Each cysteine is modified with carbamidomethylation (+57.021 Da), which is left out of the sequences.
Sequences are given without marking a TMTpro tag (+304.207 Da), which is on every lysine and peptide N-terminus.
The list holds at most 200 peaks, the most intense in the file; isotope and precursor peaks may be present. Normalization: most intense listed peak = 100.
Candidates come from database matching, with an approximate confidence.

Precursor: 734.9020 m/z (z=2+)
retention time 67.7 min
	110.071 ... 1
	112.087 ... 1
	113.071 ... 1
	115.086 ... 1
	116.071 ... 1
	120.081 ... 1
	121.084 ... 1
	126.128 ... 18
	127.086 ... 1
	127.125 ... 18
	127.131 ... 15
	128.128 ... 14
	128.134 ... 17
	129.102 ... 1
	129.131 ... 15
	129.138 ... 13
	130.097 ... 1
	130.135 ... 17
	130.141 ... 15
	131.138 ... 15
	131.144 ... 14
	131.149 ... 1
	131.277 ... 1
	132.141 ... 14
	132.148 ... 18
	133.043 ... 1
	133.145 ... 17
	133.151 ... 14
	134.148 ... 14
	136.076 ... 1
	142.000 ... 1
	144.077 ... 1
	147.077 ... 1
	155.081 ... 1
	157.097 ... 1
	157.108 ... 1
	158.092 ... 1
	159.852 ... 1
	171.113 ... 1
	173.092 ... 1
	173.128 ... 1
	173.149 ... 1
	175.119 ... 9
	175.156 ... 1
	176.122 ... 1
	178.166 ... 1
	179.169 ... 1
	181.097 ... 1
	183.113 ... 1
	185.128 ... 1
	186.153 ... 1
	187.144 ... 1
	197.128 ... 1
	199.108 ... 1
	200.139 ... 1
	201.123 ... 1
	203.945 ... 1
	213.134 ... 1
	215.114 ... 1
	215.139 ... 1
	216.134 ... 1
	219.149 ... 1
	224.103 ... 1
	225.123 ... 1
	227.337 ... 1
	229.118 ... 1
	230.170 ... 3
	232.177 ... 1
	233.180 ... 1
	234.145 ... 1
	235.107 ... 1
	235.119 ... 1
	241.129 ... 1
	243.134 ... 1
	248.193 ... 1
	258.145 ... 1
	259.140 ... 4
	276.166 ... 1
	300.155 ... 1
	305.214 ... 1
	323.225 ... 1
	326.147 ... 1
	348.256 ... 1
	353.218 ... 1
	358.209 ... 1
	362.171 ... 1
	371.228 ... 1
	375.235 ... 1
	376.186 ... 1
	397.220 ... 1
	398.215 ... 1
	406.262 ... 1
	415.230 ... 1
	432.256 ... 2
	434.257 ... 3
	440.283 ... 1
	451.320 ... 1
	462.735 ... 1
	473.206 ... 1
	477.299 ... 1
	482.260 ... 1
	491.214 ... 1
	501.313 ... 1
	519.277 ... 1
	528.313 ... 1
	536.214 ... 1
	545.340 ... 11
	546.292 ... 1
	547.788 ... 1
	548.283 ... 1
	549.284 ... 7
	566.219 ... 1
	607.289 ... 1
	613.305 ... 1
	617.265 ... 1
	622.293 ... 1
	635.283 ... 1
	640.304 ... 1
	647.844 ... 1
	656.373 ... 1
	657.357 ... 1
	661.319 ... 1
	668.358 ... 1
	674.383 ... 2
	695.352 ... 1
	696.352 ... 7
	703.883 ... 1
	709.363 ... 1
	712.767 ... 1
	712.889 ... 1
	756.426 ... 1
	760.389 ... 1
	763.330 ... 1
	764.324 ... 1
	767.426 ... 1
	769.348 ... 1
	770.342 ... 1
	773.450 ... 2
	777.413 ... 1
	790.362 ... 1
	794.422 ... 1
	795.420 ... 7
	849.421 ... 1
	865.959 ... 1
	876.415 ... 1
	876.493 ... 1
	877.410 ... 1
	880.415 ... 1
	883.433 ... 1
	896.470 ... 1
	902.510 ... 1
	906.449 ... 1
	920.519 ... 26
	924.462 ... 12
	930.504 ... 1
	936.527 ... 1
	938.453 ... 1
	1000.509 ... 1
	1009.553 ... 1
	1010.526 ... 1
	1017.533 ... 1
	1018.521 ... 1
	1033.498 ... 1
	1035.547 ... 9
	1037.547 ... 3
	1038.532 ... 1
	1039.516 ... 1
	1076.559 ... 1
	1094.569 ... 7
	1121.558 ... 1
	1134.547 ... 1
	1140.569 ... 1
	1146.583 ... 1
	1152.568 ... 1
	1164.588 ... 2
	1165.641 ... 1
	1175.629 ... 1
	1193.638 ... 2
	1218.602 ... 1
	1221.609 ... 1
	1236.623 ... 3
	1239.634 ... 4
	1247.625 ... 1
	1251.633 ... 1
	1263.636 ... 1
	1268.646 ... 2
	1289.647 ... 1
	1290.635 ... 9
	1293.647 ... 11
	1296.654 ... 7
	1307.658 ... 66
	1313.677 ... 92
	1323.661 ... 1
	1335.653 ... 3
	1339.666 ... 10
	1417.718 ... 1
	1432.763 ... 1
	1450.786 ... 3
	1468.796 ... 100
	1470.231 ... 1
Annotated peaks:
m/z 175.119: y1+ +R
m/z 276.166: y2+ +T
m/z 375.235: y3+ +V
m/z 432.256: y4+ +G
m/z 545.340: y5+ +L
m/z 674.383: y6+ +E
m/z 773.450: y7+ +V
m/z 920.519: y8+ +F
m/z 1035.547: y9+ +D
m/z 434.257: b1+ +E
m/z 549.284: b2+ +D
m/z 696.352: b3+ +F
m/z 795.420: b4+ +V
m/z 924.462: b5+ +E
m/z 1037.547: b6+ +L
m/z 1094.569: b7+ +G
m/z 1193.638: b8+ +V
m/z 157.108: y1-H2O+
m/z 158.092: y1-NH3+
m/z 259.140: y2-NH3+
m/z 358.209: y3-NH3+
m/z 415.230: y4-NH3+
m/z 528.313: y5-NH3+
m/z 656.373: y6-H2O+
m/z 657.357: y6-NH3+
m/z 756.426: y7-NH3+
m/z 902.510: y8-H2O+
m/z 1017.533: y9-H2O+
m/z 1018.521: y9-NH3+
m/z 777.413: b4-H2O+
m/z 906.449: b5-H2O+
m/z 1076.559: b7-H2O+
m/z 1175.629: b8-H2O+
m/z 406.262: a1+
m/z 668.358: a3+
m/z 767.426: a4+
m/z 896.470: a5+
m/z 1009.553: a6+
m/z 1165.641: a8+
m/z 1468.796: p+
m/z 258.145: int(GVT)
m/z 300.155: int(ELG)
m/z 362.171: int(DFV)
m/z 371.228: int(LGVT)
m/z 376.186: int(FVE)
m/z 491.214: int(DFVE)
m/z 112.087: R-NH3 immonium
m/z 120.081: F immonium
m/z 305.214: tag ion
m/z 126.128: tag reporter
m/z 127.125: tag reporter
m/z 127.131: tag reporter
m/z 128.128: tag reporter
m/z 128.134: tag reporter
m/z 129.131: tag reporter
m/z 129.138: tag reporter
m/z 130.135: tag reporter
m/z 130.141: tag reporter
m/z 131.138: tag reporter
m/z 131.144: tag reporter
m/z 131.149: tag reporter
m/z 132.141: tag reporter
m/z 132.148: tag reporter
m/z 133.145: tag reporter
m/z 133.151: tag reporter
m/z 134.148: tag reporter
m/z 121.084: F immonium isotope
m/z 176.122: y1+ isotope
Ranked matches:
1. EDFVELGVTR | 99%
PTMs: only the fixed ones; Formula: C59[13C]7H106N14[15N]2O21; Calculated monoisotopic mass: 1467.7894 Da; Matched intensity: 65%; Bonds covered: 9 of 9; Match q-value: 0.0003; Neutral mass: 1467.789 Da; Residues whose order the peaks leave open: none

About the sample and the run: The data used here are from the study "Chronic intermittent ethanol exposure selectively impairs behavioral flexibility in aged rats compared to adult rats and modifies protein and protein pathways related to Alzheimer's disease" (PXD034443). The origin of the sample is Rattus norvegicus. Sample details: material: hippocampus; time: young adult (8 weeks old at start); tmt mix: ethanol gavage and water gavage rats; fraction: 15. The proteins were cleaved with trypsin. The mass spectrometer used for acquisition was Q Exactive HF.